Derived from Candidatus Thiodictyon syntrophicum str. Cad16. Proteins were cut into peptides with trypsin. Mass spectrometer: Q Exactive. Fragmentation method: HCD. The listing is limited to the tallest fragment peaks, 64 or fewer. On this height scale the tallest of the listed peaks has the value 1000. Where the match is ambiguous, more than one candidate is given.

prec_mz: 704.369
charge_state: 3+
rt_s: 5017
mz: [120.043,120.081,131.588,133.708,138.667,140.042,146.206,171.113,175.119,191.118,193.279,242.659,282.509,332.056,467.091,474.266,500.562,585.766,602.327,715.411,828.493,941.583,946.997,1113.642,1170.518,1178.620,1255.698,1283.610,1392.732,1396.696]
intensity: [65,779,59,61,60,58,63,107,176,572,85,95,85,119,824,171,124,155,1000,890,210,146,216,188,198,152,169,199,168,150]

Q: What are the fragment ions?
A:
y1+ 175.119
y4+ 474.266
y5+ 602.327
y6+ 715.411
y7+ 828.493
y8+ 941.583
y10+ 1113.642
y12+ 1255.698
y18++ 946.997
b12+ 1170.518
b12++ 585.766
b13+ 1283.610
b14+ 1396.696
a2+ 191.118
int(LG) 171.113
Imm-F 120.081

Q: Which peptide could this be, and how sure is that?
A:
  AFNDTLGHAAGDLLLQEVAR	99%

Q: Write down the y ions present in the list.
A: y1, y4, y5, y6, y7, y8, y10, y12 and y18.

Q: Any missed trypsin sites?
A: Missed cleavages: none.